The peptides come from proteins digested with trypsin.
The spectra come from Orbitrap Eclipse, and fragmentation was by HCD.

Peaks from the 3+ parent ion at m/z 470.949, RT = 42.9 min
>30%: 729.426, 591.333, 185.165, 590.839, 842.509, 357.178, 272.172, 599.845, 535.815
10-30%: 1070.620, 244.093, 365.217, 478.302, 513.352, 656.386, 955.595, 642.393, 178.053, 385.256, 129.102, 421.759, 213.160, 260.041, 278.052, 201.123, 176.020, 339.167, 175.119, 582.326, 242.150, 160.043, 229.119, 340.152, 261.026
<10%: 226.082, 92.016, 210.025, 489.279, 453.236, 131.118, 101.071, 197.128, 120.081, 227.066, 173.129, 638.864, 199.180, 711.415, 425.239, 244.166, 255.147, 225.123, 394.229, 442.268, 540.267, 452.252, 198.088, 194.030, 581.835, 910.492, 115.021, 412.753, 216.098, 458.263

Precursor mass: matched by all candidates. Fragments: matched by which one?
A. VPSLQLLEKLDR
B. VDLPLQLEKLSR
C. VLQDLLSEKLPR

Final answer: C, VLQDLLSEKLPR.

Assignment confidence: 99%
Peak annotations: imm. Q = 101.07 | int(LS-CO) = 173.13 | y1 = 175.12 | a2 = 185.17 | int(LS) = 201.12 | b2 = 213.16 | int(QD-CO) = 216.10 | int(DL) = 229.12 | int(LQ) = 242.15 | int(QD) = 244.09 | y2-NH3 = 255.15 | y2 = 272.17 | int(LQD) = 357.18 | y6 2+ = 365.22 | y3 = 385.26 | y7-H2O 2+ = 412.75 | y7 2+ = 421.76 | int(LSEK) = 458.26 | y8 2+ = 478.30 | y4 = 513.35 | y9 2+ = 535.82 | y10-H2O 2+ = 590.84 | y10-NH3 2+ = 591.33 | y10 2+ = 599.85 | y5 = 642.39 | y11 2+ = 656.39 | y6-H2O = 711.42 | y6 = 729.43 | y7 = 842.51 | y8 = 955.60 | y9 = 1070.62